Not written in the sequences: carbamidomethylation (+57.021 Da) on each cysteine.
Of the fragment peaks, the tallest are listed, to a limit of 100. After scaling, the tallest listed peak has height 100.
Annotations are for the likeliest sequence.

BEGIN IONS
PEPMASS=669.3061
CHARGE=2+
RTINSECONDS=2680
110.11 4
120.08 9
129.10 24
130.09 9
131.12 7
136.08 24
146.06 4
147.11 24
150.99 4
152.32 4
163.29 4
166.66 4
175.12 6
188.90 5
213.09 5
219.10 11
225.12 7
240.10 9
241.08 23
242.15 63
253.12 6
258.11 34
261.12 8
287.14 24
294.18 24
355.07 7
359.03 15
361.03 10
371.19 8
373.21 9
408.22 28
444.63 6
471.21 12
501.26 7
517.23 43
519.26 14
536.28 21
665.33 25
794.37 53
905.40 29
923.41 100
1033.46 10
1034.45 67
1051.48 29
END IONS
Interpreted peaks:
y1: 147.11
y2: 294.18
y3: 408.22
y4: 536.28
y5: 665.33
y6: 794.37
y7: 923.41
y8: 1051.48
b2: 287.14
y1-H2O: 129.10
y1-NH3: 130.09
y4-NH3: 519.26
y7-H2O: 905.40
y8-H2O: 1033.46
y8-NH3: 1034.45
y8-H2O 2+: 517.23
a1: 146.06
internal-QE-H2O: 240.10
internal-IQ: 242.15
internal-QE: 258.11
internal-IQE: 371.19
imm F: 120.08
Sequence: [Acetyl]-MIQEEEQNFK 0.99
Modified residues: acetylation on the N-terminus; Chemical formula: C57H88N14O21S; Calculated mass: 1336.5969 Da; Precursor error: +0.5 ppm; Taxon: Homo sapiens

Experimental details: This one is from Homo sapiens. The fragmentation method was HCD.